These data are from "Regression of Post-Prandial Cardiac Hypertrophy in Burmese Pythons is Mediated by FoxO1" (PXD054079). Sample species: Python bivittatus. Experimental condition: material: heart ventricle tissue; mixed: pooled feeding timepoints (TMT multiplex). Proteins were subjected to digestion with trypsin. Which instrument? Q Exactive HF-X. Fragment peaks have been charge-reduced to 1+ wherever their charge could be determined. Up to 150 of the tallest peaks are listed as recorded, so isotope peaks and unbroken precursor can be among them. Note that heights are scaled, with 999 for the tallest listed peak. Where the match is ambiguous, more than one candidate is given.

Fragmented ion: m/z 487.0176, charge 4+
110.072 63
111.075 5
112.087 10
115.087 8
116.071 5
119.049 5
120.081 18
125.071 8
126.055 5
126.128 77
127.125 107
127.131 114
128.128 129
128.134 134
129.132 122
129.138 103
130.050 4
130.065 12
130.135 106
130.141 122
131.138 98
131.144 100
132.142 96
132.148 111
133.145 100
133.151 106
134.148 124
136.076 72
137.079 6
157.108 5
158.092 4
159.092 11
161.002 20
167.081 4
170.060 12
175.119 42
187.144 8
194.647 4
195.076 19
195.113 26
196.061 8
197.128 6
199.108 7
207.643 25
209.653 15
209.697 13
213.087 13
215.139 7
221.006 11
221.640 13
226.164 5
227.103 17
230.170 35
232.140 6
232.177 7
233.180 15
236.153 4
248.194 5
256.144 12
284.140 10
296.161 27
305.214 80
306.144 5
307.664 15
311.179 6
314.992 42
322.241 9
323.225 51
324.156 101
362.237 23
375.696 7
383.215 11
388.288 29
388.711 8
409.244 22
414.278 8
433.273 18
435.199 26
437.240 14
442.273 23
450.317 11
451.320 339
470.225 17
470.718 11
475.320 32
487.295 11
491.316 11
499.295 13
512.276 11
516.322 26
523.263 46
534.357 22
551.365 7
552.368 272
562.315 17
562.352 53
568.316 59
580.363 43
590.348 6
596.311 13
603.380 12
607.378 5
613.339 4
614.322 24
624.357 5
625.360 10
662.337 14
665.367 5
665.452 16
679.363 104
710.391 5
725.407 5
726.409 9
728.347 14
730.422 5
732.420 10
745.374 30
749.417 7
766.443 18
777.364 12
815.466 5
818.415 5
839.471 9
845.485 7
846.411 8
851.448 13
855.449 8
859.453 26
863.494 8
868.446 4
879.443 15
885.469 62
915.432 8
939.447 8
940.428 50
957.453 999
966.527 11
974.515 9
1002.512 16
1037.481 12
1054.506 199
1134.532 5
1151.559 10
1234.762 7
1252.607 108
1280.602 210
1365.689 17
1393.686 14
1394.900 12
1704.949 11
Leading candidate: YDRPGRPDPPEITK(+304.21) - very strong, 99%
Modified residues: a TMTpro tag on K14
Chemical formula: C80[13C]7H138N22[15N]2O26
Monoisotopic mass: 1944.0390 Da
Precursor mass error: +1.2 ppm
Matched intensity: 75%
Cleavages seen: 8 of 13
Protein's organism: Python bivittatus
Neutral mass: 1944.041 Da
Order not shown by the fragments: Y1-R3, P4-R6, P7-D8
Fragment ions: R-NH3 immonium = 112.09 | tag reporter = 126.13 | tag reporter = 127.13 | tag reporter = 127.13 | tag reporter = 128.13 | tag reporter = 128.13 | tag reporter = 129.13 | tag reporter = 129.14 | tag reporter = 130.14 | tag reporter = 130.14 | tag reporter = 131.14 | tag reporter = 131.14 | tag reporter = 132.14 | tag reporter = 132.15 | tag reporter = 133.15 | tag reporter = 133.15 | tag reporter = 134.15 | Y immonium = 136.08 | Y immonium isotope = 137.08 | internal-IT-CO = 187.14 | internal-PP = 195.11 | internal-IT-H2O = 197.13 | internal-PE-CO = 199.11 | internal-PD = 213.09 | internal-IT = 215.14 | y1++ = 226.16 | internal-PE = 227.10 | whole tag = 305.21 | internal-PPE-H2O = 306.14 | internal-PPE = 324.16 | b3 = 435.20 | internal-PPEI = 437.24 | y1 = 451.32 | b8-H2O++ = 470.23 | b8-NH3++ = 470.72 | internal-PGRPD = 523.26 | y2-H2O = 534.36 | y2 = 552.37 | y3 = 665.45 | b6-NH3 = 728.35 | b6 = 745.37 | b8-H2O = 939.45 | b8-NH3 = 940.43 | b8 = 957.45 | b9-NH3 = 1037.48 | b9 = 1054.51 | b10-NH3 = 1134.53 | b10 = 1151.56 | a11 = 1252.61 | b11 = 1280.60 | a12 = 1365.69 | b12 = 1393.69